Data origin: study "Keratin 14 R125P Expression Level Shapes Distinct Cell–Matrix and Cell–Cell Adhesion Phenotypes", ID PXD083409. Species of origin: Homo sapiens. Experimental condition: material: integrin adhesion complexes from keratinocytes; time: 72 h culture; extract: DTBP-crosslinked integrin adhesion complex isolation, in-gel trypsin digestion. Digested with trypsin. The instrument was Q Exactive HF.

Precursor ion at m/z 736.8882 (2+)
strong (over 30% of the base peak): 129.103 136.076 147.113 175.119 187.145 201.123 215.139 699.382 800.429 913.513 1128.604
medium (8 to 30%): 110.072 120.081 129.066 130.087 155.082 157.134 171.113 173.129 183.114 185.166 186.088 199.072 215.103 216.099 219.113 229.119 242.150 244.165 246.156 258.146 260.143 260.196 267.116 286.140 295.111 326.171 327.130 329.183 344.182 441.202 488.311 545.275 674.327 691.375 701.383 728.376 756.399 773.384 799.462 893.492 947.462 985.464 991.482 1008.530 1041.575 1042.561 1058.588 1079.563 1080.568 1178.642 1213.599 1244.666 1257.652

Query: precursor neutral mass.
It is 1471.762 Da, since (m/z − 1.00728) × 2 gives that value.

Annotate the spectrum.
m/z 129.103: y1-H2O
m/z 130.087: y1-NH3
m/z 147.113: y1
m/z 201.123: a2
m/z 229.119: b2
m/z 258.146: a3
m/z 260.196: y2
m/z 286.140: b3
m/z 441.202: int(PDVE)
m/z 488.311: y4
m/z 674.327: b6
m/z 728.376: precursor-NH3++
m/z 773.384: b7
m/z 799.462: y7
m/z 985.464: b9
m/z 1041.575: y9-NH3
m/z 1058.588: y9
m/z 1213.599: b11
m/z 1244.666: y11

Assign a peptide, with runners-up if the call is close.
VEGEMKVPDVEIK
Assignment confidence: very high